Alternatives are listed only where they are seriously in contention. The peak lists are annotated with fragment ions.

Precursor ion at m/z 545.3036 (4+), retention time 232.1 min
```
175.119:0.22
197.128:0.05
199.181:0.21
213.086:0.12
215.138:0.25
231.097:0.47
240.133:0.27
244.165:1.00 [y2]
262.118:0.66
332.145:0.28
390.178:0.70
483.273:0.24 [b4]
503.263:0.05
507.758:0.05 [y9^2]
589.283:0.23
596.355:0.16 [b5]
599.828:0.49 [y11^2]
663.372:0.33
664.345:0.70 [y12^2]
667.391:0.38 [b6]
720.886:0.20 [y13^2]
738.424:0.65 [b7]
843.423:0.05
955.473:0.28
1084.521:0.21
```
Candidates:
#1 HFVVLAALEALADRGEIEPK (0.90)
Calculated mass: 2177.1845 Da
Mass error: +0.4 ppm
Intensity explained: 47%
Cleavages seen: 8 of 19
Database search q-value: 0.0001
Organism: Pseudomonas putida
Observed mass: 2177.185 Da

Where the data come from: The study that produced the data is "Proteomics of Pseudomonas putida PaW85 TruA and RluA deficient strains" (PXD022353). Organism(s): Pseudomonas putida KT2440. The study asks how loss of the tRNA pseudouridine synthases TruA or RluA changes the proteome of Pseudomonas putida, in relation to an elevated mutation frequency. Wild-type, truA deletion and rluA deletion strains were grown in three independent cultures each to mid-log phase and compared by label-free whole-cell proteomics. Experimental condition: strain: PaW85 (KT2440 isogenic); material: whole cells; genotype: truA deletion; medium: M9 glucose + casamino acids; time: mid-log phase. Proteins were cut into peptides with trypsin. Measured on LTQ Orbitrap XL.